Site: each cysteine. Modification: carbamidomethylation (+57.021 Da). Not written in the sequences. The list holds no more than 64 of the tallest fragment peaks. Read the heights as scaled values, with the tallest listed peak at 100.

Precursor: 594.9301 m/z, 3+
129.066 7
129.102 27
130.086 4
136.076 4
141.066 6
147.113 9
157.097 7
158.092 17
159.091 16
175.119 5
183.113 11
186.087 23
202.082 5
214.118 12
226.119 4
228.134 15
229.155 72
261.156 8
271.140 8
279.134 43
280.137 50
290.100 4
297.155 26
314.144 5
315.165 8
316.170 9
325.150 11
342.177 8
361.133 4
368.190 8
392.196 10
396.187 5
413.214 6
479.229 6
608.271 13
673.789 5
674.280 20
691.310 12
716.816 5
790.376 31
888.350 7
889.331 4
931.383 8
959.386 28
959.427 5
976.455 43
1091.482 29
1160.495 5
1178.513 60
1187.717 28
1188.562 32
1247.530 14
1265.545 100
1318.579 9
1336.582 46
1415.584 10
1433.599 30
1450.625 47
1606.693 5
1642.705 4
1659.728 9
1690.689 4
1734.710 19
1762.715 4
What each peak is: -
Proposed sequence: no confident match

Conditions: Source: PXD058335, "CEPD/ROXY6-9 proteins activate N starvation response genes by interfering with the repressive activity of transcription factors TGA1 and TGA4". Sample from Arabidopsis thaliana. Experimental condition: strain: Col-0; material: root; treatment: biotin 150 µM, 1 h; extract: streptavidin pull-down of biotinylated proteins. For digestion, trypsin was used. Tandem mass spectra were obtained on Q Exactive HF. The peak lists were processed by MaxQuant, which moves fragments of known charge to their 1+ m/z.